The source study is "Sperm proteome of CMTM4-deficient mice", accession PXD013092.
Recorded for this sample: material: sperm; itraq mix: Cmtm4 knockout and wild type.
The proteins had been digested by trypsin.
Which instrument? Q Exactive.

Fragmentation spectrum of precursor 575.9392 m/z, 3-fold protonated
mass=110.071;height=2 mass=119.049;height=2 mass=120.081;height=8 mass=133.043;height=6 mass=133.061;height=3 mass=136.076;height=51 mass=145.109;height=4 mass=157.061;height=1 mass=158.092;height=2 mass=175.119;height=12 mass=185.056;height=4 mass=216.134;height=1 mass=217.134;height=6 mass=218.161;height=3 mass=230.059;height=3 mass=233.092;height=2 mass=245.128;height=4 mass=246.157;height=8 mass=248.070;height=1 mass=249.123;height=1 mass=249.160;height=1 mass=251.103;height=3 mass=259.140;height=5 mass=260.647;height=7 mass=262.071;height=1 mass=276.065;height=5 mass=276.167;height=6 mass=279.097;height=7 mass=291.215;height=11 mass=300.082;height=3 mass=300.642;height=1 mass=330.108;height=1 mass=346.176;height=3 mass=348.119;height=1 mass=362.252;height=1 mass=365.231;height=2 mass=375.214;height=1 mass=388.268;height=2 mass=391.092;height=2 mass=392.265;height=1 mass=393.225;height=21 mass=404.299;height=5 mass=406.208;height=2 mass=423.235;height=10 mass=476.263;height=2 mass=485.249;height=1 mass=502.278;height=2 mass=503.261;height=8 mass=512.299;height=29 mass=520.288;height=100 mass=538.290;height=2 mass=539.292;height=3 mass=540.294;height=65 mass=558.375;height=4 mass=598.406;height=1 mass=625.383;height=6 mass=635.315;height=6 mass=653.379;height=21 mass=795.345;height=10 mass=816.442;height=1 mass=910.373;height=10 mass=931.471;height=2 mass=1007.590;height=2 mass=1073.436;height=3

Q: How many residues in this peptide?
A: 12 residues.

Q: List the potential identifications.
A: [+144.1021]-TFFIYDC[+57.0215]DPFTR
Reliability: almost certain, 99%

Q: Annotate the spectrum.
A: y4+ at 520.288, b3+ at 540.294, imm Y at 136.076, a3+ at 512.299, b4+ at 653.379, b2+ at 393.225, y1+ at 175.119, y3+ at 423.235, y7+ at 910.373, y6+ at 795.345, y4-NH3+ at 503.261, imm F at 120.081, b1+ at 246.157, y4++ at 260.647, int. YD at 279.097, a4+ at 625.383, y5+ at 635.315, int. PF-CO at 217.134, imm C(cam) at 133.043, y2+ at 276.167, int. DC[+57.0215] at 276.065, y2-NH3+ at 259.140, int. PF at 245.128, intact tag at 145.109, y8+ at 1073.436, int. YD-CO at 251.103, a1+ at 218.161, int. PFT at 346.176, y1-NH3+ at 158.092, b6+ at 931.471, y3-NH3+ at 406.208, y4-H2O+ at 502.278, a2+ at 365.231, int. DC[+57.0215]D at 391.092, int. FT at 249.123, int. DC[+57.0215]-CO at 248.070, b2-H2O+ at 375.214, b5+ at 816.442

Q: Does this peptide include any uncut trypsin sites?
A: No missed sites.

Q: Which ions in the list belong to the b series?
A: b1, b2, b3, b4, b5 and b6.